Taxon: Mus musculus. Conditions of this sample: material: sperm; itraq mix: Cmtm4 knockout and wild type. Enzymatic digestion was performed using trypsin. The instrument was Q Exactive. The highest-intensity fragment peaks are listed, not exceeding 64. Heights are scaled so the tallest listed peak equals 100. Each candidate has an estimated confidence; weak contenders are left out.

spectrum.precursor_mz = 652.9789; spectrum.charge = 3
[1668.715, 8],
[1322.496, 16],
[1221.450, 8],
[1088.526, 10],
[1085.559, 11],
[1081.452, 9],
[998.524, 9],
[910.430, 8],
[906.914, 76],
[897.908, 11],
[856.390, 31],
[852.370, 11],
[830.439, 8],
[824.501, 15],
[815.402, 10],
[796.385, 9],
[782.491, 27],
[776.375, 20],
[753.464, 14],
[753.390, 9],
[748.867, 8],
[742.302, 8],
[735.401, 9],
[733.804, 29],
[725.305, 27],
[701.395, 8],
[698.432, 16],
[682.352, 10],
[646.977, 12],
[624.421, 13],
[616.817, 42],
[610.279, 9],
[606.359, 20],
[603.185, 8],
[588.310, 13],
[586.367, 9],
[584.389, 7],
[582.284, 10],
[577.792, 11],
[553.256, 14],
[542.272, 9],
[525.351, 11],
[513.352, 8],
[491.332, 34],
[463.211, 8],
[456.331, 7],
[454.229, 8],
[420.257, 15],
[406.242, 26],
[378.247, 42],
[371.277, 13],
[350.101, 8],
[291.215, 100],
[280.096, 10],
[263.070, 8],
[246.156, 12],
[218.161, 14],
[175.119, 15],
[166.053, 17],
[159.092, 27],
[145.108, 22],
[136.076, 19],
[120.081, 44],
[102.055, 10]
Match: unknown
Neutral mass: 1955.915 Da